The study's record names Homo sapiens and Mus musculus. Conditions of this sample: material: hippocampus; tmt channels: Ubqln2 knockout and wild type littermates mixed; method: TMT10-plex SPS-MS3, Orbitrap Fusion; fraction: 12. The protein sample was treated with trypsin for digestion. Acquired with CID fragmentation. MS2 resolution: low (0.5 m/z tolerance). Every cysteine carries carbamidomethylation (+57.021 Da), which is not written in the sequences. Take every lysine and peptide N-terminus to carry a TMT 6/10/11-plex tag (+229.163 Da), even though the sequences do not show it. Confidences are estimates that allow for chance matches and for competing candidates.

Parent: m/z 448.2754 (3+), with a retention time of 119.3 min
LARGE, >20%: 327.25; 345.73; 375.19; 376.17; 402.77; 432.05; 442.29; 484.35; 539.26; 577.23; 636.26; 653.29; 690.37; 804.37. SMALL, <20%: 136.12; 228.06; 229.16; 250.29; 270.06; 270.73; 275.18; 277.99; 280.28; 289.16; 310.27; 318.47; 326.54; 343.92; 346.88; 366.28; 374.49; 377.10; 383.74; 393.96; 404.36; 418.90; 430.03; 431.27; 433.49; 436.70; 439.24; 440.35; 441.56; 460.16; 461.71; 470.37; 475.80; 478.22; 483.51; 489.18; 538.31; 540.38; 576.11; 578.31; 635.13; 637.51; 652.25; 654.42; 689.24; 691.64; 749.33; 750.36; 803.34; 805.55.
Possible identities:
1) FTVLNYK	99%
Elemental formula: C59[13C]8H105N11[15N]2O15; Calculated monoisotopic mass: 1341.8062 Da; Share of listed intensity explained: 76%; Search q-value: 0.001; Order not shown by the fragments: F1-T2
Fragment assignments:
imm Y: 136.12
y2^2+: 270.06
y3^2+: 327.25
b4^2+: 345.73
y1: 376.17
y4^2+: 383.74
b5^2+: 402.77
y5^2+: 433.49
precursor-H2O^3+: 442.29
b2: 478.22
b6^2+: 484.35
y2: 539.26
y2 isotope: 540.38
b3: 577.23
b3 isotope: 578.31
y3-NH3: 636.26
y3: 653.29
y3 isotope: 654.42
b4: 690.37
y4-NH3: 749.33
y4-NH3 isotope: 750.36
b5: 804.37
b5 isotope: 805.55